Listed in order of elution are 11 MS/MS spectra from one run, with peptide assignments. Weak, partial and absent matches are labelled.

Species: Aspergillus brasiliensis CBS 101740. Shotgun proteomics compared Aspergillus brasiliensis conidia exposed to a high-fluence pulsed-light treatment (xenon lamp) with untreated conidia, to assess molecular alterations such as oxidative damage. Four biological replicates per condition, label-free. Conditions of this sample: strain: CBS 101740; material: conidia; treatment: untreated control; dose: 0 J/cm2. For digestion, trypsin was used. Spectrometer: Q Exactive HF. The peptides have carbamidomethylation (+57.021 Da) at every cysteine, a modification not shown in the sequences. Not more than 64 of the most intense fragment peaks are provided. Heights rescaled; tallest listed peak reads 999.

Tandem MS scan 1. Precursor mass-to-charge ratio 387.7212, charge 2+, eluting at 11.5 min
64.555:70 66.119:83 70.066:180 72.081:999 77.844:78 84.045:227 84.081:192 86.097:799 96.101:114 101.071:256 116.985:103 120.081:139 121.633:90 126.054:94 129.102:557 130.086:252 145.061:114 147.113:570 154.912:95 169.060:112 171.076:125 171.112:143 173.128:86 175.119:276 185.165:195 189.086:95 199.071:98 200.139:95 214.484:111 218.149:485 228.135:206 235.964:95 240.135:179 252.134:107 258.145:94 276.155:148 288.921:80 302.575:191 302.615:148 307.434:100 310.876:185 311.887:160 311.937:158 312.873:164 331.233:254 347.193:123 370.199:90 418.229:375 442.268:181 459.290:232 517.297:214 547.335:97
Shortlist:
- GSLVAAEK [strong]
Fragment assignments:
immonium V 72.08
immonium E-H2O 84.05
immonium K-NH3 84.08
immonium L/I 86.10
y1-H2O 129.10
y1-NH3 130.09
b2 145.06
y1 147.11
b3-H2O 240.14
b3 258.15
y2 276.16
y3 347.19
y4 418.23
y5 517.30

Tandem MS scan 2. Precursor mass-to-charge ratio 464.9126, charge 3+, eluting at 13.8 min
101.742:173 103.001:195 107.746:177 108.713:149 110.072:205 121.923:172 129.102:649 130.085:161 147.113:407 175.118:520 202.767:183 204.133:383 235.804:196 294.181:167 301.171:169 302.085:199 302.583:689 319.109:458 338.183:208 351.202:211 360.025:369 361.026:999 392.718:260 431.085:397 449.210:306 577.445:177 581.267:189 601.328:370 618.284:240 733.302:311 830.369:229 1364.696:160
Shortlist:
- KALHLPDGEEQR [strong]
Fragment assignments:
immonium H 110.07
y1 175.12
y5 618.28
y6 733.30
y7 830.37

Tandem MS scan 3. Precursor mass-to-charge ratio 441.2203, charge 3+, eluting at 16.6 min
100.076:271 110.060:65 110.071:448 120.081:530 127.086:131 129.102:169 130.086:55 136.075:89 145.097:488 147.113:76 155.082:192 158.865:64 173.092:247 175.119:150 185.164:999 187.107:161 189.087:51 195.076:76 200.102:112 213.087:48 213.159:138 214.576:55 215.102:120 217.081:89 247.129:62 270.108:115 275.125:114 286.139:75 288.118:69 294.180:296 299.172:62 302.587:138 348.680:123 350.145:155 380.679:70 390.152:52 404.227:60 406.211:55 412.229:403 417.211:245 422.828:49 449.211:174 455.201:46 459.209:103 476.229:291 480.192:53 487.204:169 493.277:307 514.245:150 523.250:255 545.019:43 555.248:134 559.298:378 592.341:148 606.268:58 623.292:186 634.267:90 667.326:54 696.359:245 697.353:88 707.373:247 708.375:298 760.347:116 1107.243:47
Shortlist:
- VIPDHHFPGM(ox)R [very strong]
Fragment assignments:
immonium H 110.07
immonium F 120.08
y1 175.12
a2 185.16
b2 213.16
y6-CH4SO(2+) 348.68
int. PDH 350.15
y6(2+) 380.68
int. DHH 390.15
y4-CH4SO 412.23
y7-CH4SO(2+) 417.21
y7(2+) 449.21
y4-NH3 459.21
y4 476.23
int. PDHH 487.20
y9-CH4SO(2+) 523.25
y9(2+) 555.25
y5-CH4SO 559.30
y5-NH3 606.27
y5 623.29
int. PDHHF 634.27
y6-CH4SO 696.36
y6 760.35

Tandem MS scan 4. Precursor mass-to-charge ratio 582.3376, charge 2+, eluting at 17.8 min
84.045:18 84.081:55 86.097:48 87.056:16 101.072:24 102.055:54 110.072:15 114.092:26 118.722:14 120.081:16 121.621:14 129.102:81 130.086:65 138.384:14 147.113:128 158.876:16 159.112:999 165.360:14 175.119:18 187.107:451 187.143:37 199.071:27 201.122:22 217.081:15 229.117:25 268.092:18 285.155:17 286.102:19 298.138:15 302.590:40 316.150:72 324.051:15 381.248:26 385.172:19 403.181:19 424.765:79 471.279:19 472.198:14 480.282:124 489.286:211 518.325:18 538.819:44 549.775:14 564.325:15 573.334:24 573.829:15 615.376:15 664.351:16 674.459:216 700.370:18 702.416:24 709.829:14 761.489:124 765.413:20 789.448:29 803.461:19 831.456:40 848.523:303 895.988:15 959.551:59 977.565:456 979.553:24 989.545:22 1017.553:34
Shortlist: unidentified

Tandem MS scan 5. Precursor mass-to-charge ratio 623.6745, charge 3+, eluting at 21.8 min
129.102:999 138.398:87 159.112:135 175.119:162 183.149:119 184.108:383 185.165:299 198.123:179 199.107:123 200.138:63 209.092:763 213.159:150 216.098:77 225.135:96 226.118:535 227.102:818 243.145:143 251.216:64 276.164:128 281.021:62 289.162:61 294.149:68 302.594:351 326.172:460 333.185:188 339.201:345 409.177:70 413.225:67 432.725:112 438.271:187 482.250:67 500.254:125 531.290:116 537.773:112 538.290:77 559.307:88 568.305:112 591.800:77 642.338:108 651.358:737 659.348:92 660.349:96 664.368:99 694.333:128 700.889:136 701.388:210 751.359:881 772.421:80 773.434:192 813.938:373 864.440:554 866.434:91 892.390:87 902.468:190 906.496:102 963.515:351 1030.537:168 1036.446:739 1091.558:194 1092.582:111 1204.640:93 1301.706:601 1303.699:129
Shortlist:
- KAVQDILSWGPRQGGTR [moderate]
Fragment assignments:
y1 175.12
b2 200.14
y2 276.16
y3 333.19
y5-H2O 500.25
y12(2+) 664.37

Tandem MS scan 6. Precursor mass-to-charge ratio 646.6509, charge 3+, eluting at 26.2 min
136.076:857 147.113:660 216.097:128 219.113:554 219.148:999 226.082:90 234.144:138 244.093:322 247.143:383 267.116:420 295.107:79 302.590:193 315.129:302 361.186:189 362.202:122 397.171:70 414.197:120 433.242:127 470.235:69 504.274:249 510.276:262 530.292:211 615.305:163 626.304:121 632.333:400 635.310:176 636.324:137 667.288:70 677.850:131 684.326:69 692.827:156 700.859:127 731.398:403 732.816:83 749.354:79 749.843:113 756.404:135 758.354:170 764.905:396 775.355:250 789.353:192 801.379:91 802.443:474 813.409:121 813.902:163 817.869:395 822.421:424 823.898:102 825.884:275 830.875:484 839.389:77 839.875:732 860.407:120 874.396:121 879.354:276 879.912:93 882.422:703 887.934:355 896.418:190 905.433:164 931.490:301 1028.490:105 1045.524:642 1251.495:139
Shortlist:
- YMDTRPDEQDRGITIK [very strong]
Fragment assignments:
immonium Y 136.08
y1 147.11
a2 267.12
b2 295.11
int. DTRP 470.24
y13(3+) 510.28
y9(2+) 530.29
y11(2+) 636.32
b5 667.29
b12(2+) 732.82
y13-NH3(2+) 756.40
y13(2+) 764.91
b13(2+) 789.35
y14-H2O(2+) 813.41
y14-NH3(2+) 813.90
y14(2+) 822.42
b14-H2O(2+) 830.88
b14(2+) 839.88
b7 879.35
y15(2+) 887.93
b15(2+) 896.42
b10 1251.50

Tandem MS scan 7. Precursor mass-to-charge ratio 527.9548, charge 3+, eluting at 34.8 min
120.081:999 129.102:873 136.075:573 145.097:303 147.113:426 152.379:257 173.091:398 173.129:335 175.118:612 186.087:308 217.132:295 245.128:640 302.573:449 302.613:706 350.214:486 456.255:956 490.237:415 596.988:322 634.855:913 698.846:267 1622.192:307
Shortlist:
- ANQPFIPDTAPVRR [strong]
Fragment assignments:
immonium F 120.08
y1 175.12
b2 186.09
y6(2+) 350.21
y8(2+) 456.26
y11(2+) 634.86

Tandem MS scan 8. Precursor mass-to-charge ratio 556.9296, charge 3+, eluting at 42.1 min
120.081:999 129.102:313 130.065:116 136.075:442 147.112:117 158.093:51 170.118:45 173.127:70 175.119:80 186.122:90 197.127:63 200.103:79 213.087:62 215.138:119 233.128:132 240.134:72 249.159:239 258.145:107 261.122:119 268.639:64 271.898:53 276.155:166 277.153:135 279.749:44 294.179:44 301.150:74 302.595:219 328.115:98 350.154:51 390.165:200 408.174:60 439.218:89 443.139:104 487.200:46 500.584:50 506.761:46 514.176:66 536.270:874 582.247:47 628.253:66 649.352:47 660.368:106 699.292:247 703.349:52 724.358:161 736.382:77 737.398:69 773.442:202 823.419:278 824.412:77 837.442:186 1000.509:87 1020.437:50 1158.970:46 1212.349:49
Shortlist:
- GKDPDDAFSSIPYEK [very strong]
Fragment assignments:
immonium F 120.08
y1-H2O 129.10
immonium Y 136.08
y1 147.11
b2 186.12
int. DP 213.09
int. PY-CO 233.13
y2-H2O 258.15
int. PY 261.12
y4(2+) 268.64
y2 276.16
b3 301.15
int. DPD 328.12
b7(2+) 350.15
int. PYE 390.17
y3 439.22
int. DPDD 443.14
y4 536.27
b6 628.25
y5 649.35
b7 699.29
y6 736.38
y7 823.42
b10 1020.44

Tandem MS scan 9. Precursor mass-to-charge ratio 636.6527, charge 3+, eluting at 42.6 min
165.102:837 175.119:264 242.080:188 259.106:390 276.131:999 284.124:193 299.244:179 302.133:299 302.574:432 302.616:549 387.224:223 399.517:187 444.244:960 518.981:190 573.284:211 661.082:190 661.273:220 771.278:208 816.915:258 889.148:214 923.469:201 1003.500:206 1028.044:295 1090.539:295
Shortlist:
- FQVSDIQKEM(ox)IEPAEK [strong]
Fragment assignments:
b2-NH3 259.11
b2 276.13
int. VSD-H2O 284.12
int. VSD 302.13
y4 444.24
y5 573.28
y14(2+) 816.92
y9 1090.54

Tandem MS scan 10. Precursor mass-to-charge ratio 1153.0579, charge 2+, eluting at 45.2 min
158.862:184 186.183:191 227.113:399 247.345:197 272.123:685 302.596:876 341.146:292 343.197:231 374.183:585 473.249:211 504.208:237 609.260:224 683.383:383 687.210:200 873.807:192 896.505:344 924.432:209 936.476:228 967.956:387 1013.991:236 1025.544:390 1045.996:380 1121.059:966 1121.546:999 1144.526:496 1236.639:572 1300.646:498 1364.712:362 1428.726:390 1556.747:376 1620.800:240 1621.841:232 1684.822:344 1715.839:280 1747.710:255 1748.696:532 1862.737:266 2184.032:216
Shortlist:
- VDGVSYGAQQGAM(ox)EGRPIVFAH [very strong]
Fragment assignments:
y2 227.11
b3 272.12
y3 374.18
y4 473.25
y6 683.38
y8 896.51
y17(2+) 924.43
y18(2+) 967.96
y9 1025.54
y20(2+) 1046.00
precursor-NH3(2+) 1144.53
y12-CH4SO 1236.64
y12 1300.65
y13 1428.73
y14 1556.75
y16 1684.82

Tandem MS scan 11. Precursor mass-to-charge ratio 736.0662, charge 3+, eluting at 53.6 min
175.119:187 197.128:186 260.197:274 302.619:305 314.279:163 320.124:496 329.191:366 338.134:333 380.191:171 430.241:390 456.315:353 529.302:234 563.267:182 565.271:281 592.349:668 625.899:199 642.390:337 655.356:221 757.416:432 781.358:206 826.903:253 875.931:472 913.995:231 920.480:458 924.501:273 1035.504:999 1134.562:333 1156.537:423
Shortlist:
- LEHGQLVMDPNRFGGVPVIK [strong]
Fragment assignments:
y2 260.20
b3 380.19
y4 456.32
b5 565.27
y11(2+) 592.35
y18(3+) 655.36
b16(2+) 875.93
y17(2+) 914.00